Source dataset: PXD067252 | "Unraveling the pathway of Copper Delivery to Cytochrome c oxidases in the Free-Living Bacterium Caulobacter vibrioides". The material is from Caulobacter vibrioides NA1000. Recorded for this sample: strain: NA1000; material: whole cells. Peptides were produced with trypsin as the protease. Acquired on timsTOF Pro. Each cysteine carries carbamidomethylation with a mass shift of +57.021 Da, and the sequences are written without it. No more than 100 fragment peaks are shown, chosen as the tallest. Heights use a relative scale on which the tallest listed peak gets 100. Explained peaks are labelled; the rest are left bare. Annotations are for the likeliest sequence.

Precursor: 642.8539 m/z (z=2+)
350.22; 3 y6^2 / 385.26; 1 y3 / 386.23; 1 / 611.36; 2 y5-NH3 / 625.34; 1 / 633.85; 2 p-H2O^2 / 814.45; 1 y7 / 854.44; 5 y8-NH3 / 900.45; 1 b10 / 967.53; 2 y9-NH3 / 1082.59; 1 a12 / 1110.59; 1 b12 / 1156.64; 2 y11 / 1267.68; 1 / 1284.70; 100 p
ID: AGTALGDASRPLR (highly likely, 90%)
Modified residues: none | Theoretical neutral mass: 1283.6946 Da | Backbone bonds with an ion: 5 of 12 | Organism: Caulobacter vibrioides | Neutral mass: 1283.693 Da